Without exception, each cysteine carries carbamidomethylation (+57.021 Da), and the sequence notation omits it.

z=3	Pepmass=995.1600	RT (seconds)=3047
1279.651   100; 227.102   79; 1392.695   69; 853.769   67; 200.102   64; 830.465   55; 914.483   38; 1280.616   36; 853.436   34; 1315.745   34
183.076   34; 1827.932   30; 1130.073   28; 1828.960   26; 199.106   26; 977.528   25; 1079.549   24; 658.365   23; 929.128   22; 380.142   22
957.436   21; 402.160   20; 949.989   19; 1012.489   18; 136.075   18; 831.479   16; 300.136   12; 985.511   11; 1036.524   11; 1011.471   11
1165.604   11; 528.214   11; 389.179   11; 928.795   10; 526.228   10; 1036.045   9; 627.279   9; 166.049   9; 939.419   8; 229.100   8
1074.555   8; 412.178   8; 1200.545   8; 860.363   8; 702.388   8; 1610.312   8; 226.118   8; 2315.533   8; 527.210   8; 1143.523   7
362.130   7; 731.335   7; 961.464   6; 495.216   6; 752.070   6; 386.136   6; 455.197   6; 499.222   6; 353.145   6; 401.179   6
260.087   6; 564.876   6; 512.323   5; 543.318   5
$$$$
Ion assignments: 830.465 y6, 977.528 y7, 1315.745 y10, 658.365 y10++, 1827.932 y15, 914.483 y15++, 949.989 y16++, 985.511 y17++, 1036.045 y18++, 1079.549 y19++, 1130.073 y20++, 1165.604 y21++, 1279.651 y23++, 1392.695 y25++, 928.795 y25+++, 200.102 b2, 183.076 b2-NH3, 199.106 TP internal, 226.118 QP internal, 227.102 PE internal, 229.100 PM internal, 300.136 PMA internal, 412.178 PEGQ internal, 526.228 PEPMA internal, 627.279 PEPMAT internal, 929.128 y25+++ 13C
Candidate: AQPEPMATSTAAPEGQTPQIFPWMRKL [probable]
PTMs: none
Formula: C133H207N35O39S2
Intensity explained: 61%
Bonds covered: 12 of 26
Source protein: Homeobox protein Hox-B5 (HOXB5, P09067)
Protein positions: 157-183
Species: Homo sapiens
Measured neutral mass: 2982.458 Da
Order taken from the database: A1-Q2, P3-E4, P5-M6, P13-T17, P18-I20, P22-L27

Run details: Sample origin: Homo sapiens. Fragmentation used: HCD.